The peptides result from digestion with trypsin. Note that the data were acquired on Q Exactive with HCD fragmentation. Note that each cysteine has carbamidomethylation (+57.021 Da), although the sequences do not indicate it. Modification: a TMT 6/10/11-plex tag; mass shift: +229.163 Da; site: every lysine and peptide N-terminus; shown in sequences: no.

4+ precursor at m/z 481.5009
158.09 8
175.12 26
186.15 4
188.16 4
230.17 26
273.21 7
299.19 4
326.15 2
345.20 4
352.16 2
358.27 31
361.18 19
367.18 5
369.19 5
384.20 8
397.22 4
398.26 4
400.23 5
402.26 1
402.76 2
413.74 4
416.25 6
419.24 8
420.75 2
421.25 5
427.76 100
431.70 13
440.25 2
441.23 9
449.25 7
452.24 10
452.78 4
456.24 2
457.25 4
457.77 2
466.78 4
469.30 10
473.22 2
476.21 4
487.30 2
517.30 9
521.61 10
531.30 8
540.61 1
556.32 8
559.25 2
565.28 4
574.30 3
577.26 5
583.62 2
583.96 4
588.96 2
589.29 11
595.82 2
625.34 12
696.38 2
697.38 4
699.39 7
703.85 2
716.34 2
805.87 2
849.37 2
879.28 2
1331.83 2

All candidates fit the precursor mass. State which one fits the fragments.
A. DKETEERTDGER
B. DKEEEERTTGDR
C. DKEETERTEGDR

Chosen: A (DKETEERTDGER). Matched ions (b and y): 14 for A, 4 for B and 10 for C.

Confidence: confident, 99%
Matched peaks:
y(1)-NH3 158.09
y(1) 175.12
intact tag 230.17
b(1) 345.20
y(3) 361.18
y(6)²⁺ 367.18
b(3)²⁺ 416.25
y(7)²⁺ 431.70
b(4)-H2O²⁺ 457.77
b(4)²⁺ 466.78
y(4) 476.21
b(9)³⁺ 521.61
b(5)²⁺ 531.30
b(10)³⁺ 540.61
y(5)-H2O 559.25
y(5) 577.26
b(11)³⁺ 583.62
b(6)²⁺ 595.82
y(6)-NH3 716.34